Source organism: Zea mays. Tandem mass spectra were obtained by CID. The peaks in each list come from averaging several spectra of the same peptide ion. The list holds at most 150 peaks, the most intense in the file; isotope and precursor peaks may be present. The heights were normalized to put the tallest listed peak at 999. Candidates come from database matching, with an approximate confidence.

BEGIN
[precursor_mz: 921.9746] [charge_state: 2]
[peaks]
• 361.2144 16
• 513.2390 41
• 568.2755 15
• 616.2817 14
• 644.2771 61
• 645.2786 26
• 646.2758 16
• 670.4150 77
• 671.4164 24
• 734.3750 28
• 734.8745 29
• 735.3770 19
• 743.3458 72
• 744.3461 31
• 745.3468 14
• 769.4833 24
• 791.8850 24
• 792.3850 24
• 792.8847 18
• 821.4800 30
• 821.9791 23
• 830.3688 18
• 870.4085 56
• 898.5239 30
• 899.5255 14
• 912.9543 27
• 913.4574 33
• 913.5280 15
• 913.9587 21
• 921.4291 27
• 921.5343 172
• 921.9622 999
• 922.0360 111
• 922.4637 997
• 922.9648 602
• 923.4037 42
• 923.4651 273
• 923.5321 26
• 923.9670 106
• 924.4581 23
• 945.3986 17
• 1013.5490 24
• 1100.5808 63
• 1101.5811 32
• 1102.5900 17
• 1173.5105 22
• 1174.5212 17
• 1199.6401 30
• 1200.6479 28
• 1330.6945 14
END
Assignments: 361.21: y3 | 513.24: b4 | 616.28: a5 | 644.28: b5 | 645.28: b5 13C | 646.28: b5 13C2 | 670.42: y6 | 671.42: y6 13C | 734.38: y13^2 | 734.87: y13^2 13C | 735.38: y13^2 13C2 | 743.35: b6 | 744.35: b6 13C | 745.35: b6 13C2 | 769.48: y7 | 791.89: y14^2 | 792.39: y14^2 13C | 792.88: y14^2 13C2 | 830.37: b7 | 898.52: y8 | 899.53: y8 13C | 912.95: parent-H2O^2 | 913.46: parent-NH3^2 | 913.96: parent-NH3^2 13C | 921.96: parent^2 | 922.46: parent^2 13C | 922.96: parent^2 13C2 | 923.47: parent^2 13C3 | 945.40: b8 | 1013.55: y9 | 1100.58: y10 | 1101.58: y10 13C | 1102.59: y10 13C2 | 1173.51: b10 | 1174.52: b10 13C | 1199.64: y11 | 1200.65: y11 13C | 1330.69: y12
Candidate sequences: {"FLDHMVSDEVPLVVSR": "very high, 99%"}
Calculated mass: 1841.9346 Da | Explained intensity: 86% | Bonds covered: 10 of 15 | Order not shown by the fragments: F1-L2, P11-V13, V14-R16